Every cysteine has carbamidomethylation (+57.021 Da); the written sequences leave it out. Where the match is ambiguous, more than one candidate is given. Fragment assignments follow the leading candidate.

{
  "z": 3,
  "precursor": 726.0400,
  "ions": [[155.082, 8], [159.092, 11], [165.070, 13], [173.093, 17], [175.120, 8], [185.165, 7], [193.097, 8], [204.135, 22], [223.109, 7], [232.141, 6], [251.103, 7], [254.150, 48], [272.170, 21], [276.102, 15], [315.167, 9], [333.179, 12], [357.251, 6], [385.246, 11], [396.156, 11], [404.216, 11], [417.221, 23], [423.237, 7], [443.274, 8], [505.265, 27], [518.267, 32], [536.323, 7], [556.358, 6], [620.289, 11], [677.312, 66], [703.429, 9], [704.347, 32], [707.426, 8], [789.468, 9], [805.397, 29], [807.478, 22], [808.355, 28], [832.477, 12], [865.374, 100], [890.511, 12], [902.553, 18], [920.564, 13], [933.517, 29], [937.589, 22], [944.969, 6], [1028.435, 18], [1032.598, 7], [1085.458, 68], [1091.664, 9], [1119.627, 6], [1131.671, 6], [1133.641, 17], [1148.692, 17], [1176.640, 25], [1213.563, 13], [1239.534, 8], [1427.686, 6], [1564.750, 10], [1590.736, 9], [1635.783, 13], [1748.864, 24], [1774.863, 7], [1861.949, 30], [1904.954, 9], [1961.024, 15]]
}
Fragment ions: no assignments
Candidate sequences: no peptide assigned

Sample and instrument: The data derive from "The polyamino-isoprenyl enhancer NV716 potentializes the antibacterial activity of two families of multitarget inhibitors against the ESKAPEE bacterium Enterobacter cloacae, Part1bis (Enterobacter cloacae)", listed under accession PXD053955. The sample was sourced from Enterobacter cloacae. Sample conditions: strain: ATCC 23355; material: cell lysate; extract: streptavidin enrichment of click-labelled proteins. For digestion, trypsin was used. MS instrument: Q Exactive Plus. Fragment m/z values are singly charged equivalents where a charge could be assigned, and as recorded otherwise.